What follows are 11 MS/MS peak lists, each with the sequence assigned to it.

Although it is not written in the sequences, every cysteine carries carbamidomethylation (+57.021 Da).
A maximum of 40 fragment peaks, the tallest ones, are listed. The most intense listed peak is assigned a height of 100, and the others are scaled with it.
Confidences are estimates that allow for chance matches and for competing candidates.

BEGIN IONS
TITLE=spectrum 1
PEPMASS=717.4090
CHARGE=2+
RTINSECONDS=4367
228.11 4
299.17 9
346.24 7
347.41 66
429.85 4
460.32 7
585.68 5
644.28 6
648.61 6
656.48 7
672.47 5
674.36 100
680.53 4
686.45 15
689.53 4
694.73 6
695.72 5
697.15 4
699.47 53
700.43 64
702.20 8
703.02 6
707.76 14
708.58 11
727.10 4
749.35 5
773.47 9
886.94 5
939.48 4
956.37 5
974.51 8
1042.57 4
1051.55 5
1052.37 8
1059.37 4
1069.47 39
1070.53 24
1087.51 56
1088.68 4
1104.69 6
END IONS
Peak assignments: y3 at 347.41, y4 at 460.32, y6 at 686.45, y7 at 773.47, y10 at 1104.69, b10 at 974.51, b11 at 1087.51, b7-17 at 644.28, b11 M+1 at 1088.68
Assignment: GNGTSMISLIIPPK(+6)
Confidence: highly likely, 85%
Competing matches: none
Molecular formula: C57[13C]6H110N16O19S
Source protein: Eukaryotic peptide chain release factor subunit 1 (Etf1, Q8BWY3)
Protein positions: 29-42
Species: Mus musculus
Order not fixed by the main ion series: G1-T4, S5-I7, P12-K14

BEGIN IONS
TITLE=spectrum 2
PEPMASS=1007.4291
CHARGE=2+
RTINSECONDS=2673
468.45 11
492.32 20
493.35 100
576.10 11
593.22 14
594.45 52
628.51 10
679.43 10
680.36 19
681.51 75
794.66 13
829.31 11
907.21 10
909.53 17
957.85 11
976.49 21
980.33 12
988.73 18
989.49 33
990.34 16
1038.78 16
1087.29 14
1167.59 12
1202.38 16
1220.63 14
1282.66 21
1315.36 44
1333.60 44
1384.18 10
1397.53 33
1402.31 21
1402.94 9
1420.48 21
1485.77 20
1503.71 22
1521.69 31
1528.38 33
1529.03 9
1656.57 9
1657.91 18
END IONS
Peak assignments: y4 at 493.35, y5 at 594.45, y6 at 681.51, y7 at 794.66, y8 at 909.53, y9 at 1038.78, y10 at 1167.59, y11 at 1282.66, y12 at 1397.53, y13 at 1528.38, y14 at 1657.91, b9 at 976.49, b11 at 1220.63, b12 at 1333.60, b13 at 1420.48, b14 at 1521.69, b5-18 at 468.45, b8-18 at 829.31, b11-18 at 1202.38, b14-18 at 1503.71
Assignment: EAGVEMDDEEDLSTPNEK(+6)
Confidence: almost certain, 99%
Competing matches: none
Molecular formula: C74[13C]6H126N20O38S
Source protein: Aspartate--tRNA ligase, cytoplasmic (Dars1, Q922B2)
Protein positions: 357-374
Species: Mus musculus
Order not fixed by the main ion series: E1-V4, P15-K18

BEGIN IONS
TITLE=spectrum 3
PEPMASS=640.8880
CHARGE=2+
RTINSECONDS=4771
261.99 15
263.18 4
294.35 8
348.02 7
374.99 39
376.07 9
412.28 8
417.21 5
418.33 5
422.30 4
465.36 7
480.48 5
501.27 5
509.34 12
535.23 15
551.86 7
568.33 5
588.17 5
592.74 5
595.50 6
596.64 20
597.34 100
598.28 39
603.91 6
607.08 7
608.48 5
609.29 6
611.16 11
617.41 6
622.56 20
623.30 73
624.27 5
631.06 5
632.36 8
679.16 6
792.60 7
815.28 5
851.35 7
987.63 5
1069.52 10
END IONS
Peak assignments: y2 at 294.35, y3 at 422.30, y4 at 509.34, y5 at 608.48, y7 at 792.60, y9^2 at 535.23, b9 at 987.63
Assignment: VLEFIAVSQLR(+6)
Confidence: highly likely, 85%
Competing matches: none
Molecular formula: C53[13C]6H99N15O16
Source protein: Lon protease homolog, mitochondrial (Lonp1, Q8CGK3)
Protein positions: 490-500
Species: Mus musculus
Order not fixed by the main ion series: V1-L2, E3-F4, I5-A6, L10-R11

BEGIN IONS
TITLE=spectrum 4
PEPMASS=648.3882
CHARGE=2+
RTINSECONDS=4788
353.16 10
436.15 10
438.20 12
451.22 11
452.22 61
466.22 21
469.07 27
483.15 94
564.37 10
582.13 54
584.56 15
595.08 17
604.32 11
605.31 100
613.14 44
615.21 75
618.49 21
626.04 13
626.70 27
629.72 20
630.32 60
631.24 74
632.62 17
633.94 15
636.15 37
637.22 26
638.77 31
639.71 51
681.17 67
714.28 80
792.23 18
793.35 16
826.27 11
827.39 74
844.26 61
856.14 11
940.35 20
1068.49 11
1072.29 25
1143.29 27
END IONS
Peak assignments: y4 at 452.22, y5 at 615.21, y6 at 714.28, y7 at 827.39, y8 at 940.35, y10 at 1068.49, b6 at 469.07, b7 at 582.13, b8 at 681.17, b9 at 844.26, b11 at 1072.29, b12 at 1143.29, b9-18 at 826.27
Assignment: GAVGALLVYDIAK(+6)
Confidence: almost certain, 99%
Competing matches: none
Molecular formula: C54[13C]6H100N14O17
Order not fixed by the main ion series: G1-V3, G4-A5, D10-I11

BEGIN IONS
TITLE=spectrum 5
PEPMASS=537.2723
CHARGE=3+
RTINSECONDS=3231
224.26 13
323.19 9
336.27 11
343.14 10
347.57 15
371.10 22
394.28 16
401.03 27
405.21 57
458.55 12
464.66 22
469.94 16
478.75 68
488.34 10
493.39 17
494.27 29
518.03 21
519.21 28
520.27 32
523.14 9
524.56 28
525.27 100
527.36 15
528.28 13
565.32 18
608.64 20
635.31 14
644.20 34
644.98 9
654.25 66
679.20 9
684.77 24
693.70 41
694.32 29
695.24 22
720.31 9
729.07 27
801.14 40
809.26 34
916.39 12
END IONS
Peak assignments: y2 at 224.26, y3 at 323.19, y4 at 394.28, y5 at 525.27, y6 at 654.25, y7^2 at 401.03, y8 at 916.39, y8^2 at 458.55, y9^2 at 523.14, b3 at 336.27, b5 at 565.32, b6 at 694.32, b6^2 at 347.57, b7 at 809.26, b7^2 at 405.21, b8^2 at 478.75, b10^2 at 608.64, b11^2 at 644.20, b12^2 at 693.70, b11-18^2 at 635.31, b12-18^2 at 684.77, b13-18^2 at 720.31
Assignment: VHVTQEDFEMAVAK(+6)
Confidence: almost certain, 99%
Competing matches: none
Molecular formula: C64[13C]6H110N18O23S
Source protein: 26S proteasome regulatory subunit 8 (Psmc5, P62196)
Protein positions: 376-389
Species: Mus musculus
Order not fixed by the main ion series: V1-V3, T4-Q5, A13-K14

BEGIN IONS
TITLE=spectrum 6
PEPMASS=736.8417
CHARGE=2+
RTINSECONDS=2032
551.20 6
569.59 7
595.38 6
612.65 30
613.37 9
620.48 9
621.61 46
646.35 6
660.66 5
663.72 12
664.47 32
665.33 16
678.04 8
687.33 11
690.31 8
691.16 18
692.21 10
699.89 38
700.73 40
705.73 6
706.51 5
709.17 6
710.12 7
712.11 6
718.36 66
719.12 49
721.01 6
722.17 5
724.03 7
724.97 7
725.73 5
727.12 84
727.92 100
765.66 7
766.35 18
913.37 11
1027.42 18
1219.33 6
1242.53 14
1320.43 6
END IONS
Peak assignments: y4 at 551.20, y5 at 665.33, y6 at 766.35, y7 at 913.37, y8 at 1027.42, y10 at 1242.53, y10^2 at 621.61, y11^2 at 687.33, b10 at 1219.33, b11 at 1320.43, b6-17 at 690.31, precursor-18^2 at 727.92
Assignment: VMSQNFTNCHTK(+6)
Confidence: almost certain, 99%
Competing matches: none
Molecular formula: C54[13C]6H95N19O20S2
Source protein: Ras GTPase-activating protein-binding protein 1 (G3bp1, P97855)
Protein positions: 65-76
Species: Mus musculus
Order not fixed by the main ion series: S3-Q4, C9-H10

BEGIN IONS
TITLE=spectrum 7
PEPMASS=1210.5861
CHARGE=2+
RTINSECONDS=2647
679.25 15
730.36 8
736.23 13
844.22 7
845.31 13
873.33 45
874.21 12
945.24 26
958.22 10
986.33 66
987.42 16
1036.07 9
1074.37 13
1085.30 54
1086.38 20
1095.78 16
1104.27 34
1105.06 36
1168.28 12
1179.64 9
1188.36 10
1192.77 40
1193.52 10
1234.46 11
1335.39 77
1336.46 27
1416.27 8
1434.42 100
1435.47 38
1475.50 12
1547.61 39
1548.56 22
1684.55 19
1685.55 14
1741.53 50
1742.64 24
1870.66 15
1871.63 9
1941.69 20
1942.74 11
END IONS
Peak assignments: y6 at 730.36, y7 at 844.22, y8 at 945.24, y9 at 1074.37, y10 at 1234.46, y11 at 1335.39, y12 at 1434.42, y13 at 1547.61, y14 at 1684.55, y15 at 1741.53, y16 at 1870.66, y17 at 1941.69, y18^2 at 1036.07, y19^2 at 1104.27, b6 at 679.25, b7 at 736.23, b8 at 873.33, b9 at 986.33, b10 at 1085.30, b13 at 1475.50, y12-18 at 1416.27, b11-18 at 1168.28, a8 at 845.31, a9 at 958.22, b8 M+1 at 874.21, b9 M+1 at 987.42, b10 M+1 at 1086.38, y11 M+1 at 1336.46, y12 M+1 at 1435.47, y13 M+1 at 1548.56, y14 M+1 at 1685.55, y15 M+1 at 1742.64, y16 M+1 at 1871.63, y17 M+1 at 1942.74
Assignment: VLHEAEGHIVTCETNTGEVYR(+6)
Confidence: almost certain, 99%
Competing matches: none
Molecular formula: C96[13C]6H160N30O36S
Source protein: Small nuclear ribonucleoprotein Sm D3 (Snrpd3, P62320)
Protein positions: 9-29
Species: Mus musculus
Order not fixed by the main ion series: V1-L2, T16-R21

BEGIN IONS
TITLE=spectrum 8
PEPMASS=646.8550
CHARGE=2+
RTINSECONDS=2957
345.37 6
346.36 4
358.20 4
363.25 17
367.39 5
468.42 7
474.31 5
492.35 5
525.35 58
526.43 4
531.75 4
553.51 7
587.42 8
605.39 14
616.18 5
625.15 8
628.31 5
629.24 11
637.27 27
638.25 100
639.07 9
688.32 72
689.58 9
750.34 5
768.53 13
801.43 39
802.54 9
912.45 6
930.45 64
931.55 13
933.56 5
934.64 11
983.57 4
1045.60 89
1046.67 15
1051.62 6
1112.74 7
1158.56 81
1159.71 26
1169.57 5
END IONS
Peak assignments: y2 at 367.39, y3 at 468.42, y4 at 525.35, y5 at 688.32, y6 at 801.43, y7 at 930.45, y8 at 1045.60, y9 at 1158.56, b3 at 363.25, b4 at 492.35, b5 at 605.39, b6 at 768.53, b9 at 1112.74, y7-18 at 912.45, b3-18 at 345.37, b4-18 at 474.31, b5-18 at 587.42, b6-18 at 750.34, precursor-18^2 at 638.25, y4 M+1 at 526.43, y6 M+1 at 802.54, y7 M+1 at 931.55, y8 M+1 at 1046.67, y9 M+1 at 1159.71
Assignment: K(+6)LDELYGTWR(+6)
Confidence: almost certain, 99%
Competing matches: none
Molecular formula: C47[13C]12H89N15O17
Source protein: Large ribosomal subunit protein uL4 (Rpl4, Q9D8E6)
Protein positions: 259-268
Species: Mus musculus
Order not fixed by the main ion series: none

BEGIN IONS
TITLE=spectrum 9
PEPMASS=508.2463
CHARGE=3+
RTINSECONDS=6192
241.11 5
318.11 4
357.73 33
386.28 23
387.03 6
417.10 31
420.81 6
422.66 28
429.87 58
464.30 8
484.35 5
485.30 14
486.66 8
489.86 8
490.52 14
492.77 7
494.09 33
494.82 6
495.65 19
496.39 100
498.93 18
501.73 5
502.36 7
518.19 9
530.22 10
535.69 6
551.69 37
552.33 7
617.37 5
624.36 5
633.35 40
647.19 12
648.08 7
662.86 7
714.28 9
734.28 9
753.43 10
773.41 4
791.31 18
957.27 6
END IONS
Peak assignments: y2 at 318.11, y3 at 417.10, y4 at 530.22, y5 at 617.37, y6 at 714.28, y6^2 at 357.73, y7^2 at 386.28, y8^2 at 429.87, y9^2 at 494.09, y10^2 at 551.69, y11^2 at 633.35, y11^3 at 422.66, y7-18 at 753.43, y9-18^2 at 485.30, y11-18^2 at 624.36, b2-17 at 241.11, b4-18 at 518.19, b5-18 at 647.19, b6-18 at 734.28, b7-18 at 791.31, b12-18^2 at 662.86, precursor-18^3 at 502.36
Assignment: QEYDESGPSIVHR(+6)
Confidence: almost certain, 99%
Competing matches: none
Molecular formula: C58[13C]6H97N19O24
Order not fixed by the main ion series: Q1-E2, H12-R13

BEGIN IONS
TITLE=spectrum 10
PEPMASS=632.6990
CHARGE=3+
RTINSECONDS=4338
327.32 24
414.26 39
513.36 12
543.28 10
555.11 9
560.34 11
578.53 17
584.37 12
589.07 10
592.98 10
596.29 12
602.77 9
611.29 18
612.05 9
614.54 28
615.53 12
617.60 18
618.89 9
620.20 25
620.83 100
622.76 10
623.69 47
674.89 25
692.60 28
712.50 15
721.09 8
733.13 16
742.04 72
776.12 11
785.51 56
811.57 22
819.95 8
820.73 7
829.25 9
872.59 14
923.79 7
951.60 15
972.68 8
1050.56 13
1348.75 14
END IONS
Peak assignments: y3 at 327.32, y4 at 414.26, y5 at 513.36, y6 at 584.37, y7 at 712.50, y8 at 811.57, b10 at 972.68, b11^2 at 543.28, b12^2 at 592.98, b14^2 at 692.60, b15^2 at 742.04, b16^2 at 785.51, b17^2 at 829.25, b15-18^2 at 733.13, b17-18^2 at 819.95, b18^2 or y18-18^2 at 872.59
Assignment: K(+6)PAGPSVSELIVQAVSSSK(+6)
Confidence: almost certain, 99%
Competing matches: none
Molecular formula: C70[13C]12H142N22O28
Source protein: Histone H1.1 (H1-1, P43275)
Protein positions: 36-54
Species: Mus musculus
Order not fixed by the main ion series: K1-L10, S18-K19

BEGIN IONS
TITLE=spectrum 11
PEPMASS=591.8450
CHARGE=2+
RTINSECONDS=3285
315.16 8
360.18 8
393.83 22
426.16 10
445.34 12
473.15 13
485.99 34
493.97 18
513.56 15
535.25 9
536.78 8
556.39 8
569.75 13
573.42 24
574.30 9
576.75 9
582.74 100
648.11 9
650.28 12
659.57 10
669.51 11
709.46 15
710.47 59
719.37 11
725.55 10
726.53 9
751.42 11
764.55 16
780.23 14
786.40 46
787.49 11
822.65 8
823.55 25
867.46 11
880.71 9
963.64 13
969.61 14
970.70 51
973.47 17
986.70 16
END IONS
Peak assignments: y7 at 710.47, y8 at 823.55, y9 at 970.70, y9^2 at 485.99, b3 at 360.18, b6 at 659.57, b9 at 973.47, a4 at 445.34, precursor-18^2 at 582.74
Assignment: LVFLGEQSVGK(+6)
Confidence: almost certain, 99%
Competing matches: none
Molecular formula: C48[13C]6H89N13O16
Order not fixed by the main ion series: L1-V2, G5-E6, Q7-V9, G10-K11

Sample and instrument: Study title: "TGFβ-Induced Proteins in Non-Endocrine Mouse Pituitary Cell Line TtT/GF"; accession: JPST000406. The sample was sourced from Mus musculus. The protease used was trypsin. Instrument for these spectra: LTQ Orbitrap. MS2 resolution: low (0.5 m/z tolerance).